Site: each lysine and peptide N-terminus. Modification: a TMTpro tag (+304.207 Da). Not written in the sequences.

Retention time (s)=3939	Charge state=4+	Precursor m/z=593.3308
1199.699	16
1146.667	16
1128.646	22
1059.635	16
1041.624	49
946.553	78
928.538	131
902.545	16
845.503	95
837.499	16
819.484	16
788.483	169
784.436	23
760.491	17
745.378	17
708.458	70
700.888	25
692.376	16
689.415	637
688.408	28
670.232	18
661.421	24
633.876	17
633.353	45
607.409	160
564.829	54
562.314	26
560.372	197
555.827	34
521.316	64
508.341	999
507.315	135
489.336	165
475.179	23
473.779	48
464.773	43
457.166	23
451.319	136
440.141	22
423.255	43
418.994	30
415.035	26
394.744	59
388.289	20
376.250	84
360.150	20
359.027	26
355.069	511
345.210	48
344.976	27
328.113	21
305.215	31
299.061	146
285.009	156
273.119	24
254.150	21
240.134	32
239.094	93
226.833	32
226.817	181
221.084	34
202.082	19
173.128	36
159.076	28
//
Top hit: AIAQ(+0.98)VGTISANSDETVGK (prob. 99%)
Formula: C89[13C]14H174N22[15N]4O36; Calculated mass: 2369.2935 Da; Share of listed intensity explained: 59%; Measured neutral mass: 2369.294 Da; Stretches of unproven order: A10-D13
Fragment ions:
int GT: 159.08
int NS: 202.08
int SAN: 273.12
intact tag: 305.22
int SANS: 360.15
b1: 376.25
y1: 451.32
b2: 489.34
y2: 508.34
b3: 560.37
y3: 607.41
a4: 661.42
b4: 689.42
y4: 708.46
a5: 760.49
b5: 788.48
y5-H2O: 819.48
y5: 837.50
b6: 845.50
b7-H2O: 928.54
b7: 946.55
b8-H2O: 1041.62
b8: 1059.64
b9: 1146.67
b10-H2O: 1199.70

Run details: The digesting enzyme was trypsin. The data come from Orbitrap Fusion Lumos.